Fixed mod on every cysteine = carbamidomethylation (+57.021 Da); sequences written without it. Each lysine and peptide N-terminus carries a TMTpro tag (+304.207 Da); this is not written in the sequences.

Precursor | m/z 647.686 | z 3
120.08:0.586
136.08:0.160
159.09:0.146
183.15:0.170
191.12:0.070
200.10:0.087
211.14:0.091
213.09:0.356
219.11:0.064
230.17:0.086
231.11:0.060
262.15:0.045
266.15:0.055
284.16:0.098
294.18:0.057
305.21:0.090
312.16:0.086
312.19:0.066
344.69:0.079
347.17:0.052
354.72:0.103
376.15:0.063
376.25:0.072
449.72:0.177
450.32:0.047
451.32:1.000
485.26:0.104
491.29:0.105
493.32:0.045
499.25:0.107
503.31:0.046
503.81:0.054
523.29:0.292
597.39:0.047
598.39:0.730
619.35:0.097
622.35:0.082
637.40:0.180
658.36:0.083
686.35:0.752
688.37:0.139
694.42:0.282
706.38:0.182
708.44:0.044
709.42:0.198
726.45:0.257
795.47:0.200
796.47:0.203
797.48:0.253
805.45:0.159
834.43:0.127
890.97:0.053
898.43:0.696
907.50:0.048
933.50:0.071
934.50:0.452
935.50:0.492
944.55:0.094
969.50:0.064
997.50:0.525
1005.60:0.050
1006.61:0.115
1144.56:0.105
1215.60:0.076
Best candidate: AM(ox)YPDVFAQFK
Match probability: 0.99
Could also be: none
Mods: oxidation on M2
Formula: C79[13C]14H139N15[15N]4O23S
Intensity explained: 62%
Backbone bonds with an ion: 9 of 10
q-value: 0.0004
Neutral mass: 1940.036 Da
Peptide ends: one end was not made by the enzyme
Ions assigned:
451.32 y1
598.39 y2
726.45 y3
797.48 y4
944.55 y5
376.25 b1
523.29 b2
686.35 b3
898.43 b5
997.50 b6
1144.56 b7
1215.60 b8
708.44 y3-H2O
709.42 y3-NH3
619.35 y8-H2O++
622.35 b3-CH4SO
834.43 b5-CH4SO
933.50 b6-CH4SO
658.36 a3
969.50 a6
191.12 internal FA-CO
200.10 internal AQ
213.09 internal PD
219.11 internal FA
312.16 internal PDV
347.17 internal FAQ
376.15 internal YPD
120.08 imm F
136.08 imm Y
305.21 tag ion

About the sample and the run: The sample derives from Mus musculus. Enzyme used for proteolysis: trypsin. Fragmentation was done with HCD.